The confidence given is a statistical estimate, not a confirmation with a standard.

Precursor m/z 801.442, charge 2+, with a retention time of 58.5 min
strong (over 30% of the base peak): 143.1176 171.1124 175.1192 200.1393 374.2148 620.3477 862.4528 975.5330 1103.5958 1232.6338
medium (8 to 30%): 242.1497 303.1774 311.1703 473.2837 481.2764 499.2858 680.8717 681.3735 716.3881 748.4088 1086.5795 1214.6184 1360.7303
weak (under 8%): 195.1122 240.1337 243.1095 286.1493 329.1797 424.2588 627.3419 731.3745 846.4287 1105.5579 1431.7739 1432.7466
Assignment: GIAKEQINQFVAQR (secure, 99%)
Mods: none | Elemental formula: C70H116N22O21 | Calculated monoisotopic mass: 1600.8685 Da | Matched intensity: 96% | Observed mass: 1600.869 Da | Order not fixed by the main ion series: G1-I2
Annotated peaks: a2 = 143.1176, b2 = 171.1124, y1 = 175.1192, internal AK = 200.1393, b3 = 242.1497, internal NQ = 243.1095, y2-17 = 286.1493, y2 = 303.1774, internal AKE-18 = 311.1703, internal AKE = 329.1797, y3 = 374.2148, y4 = 473.2837, b5-18 = 481.2764, b5 = 499.2858, y5 = 620.3477, b6 = 627.3419, y11^2 = 680.8717, y11^2 M+1 = 681.3735, y12^2 = 716.3881, y6-17 = 731.3745, y6 = 748.4088, y7 = 862.4528, y8 = 975.5330, y9-17 = 1086.5795, y9 = 1103.5958, y10-18 = 1214.6184, y10 = 1232.6338, y11 = 1360.7303, y12 = 1431.7739

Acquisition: The material is from Equus caballus. The sample was digested using trypsin. Fragmentation = HCD.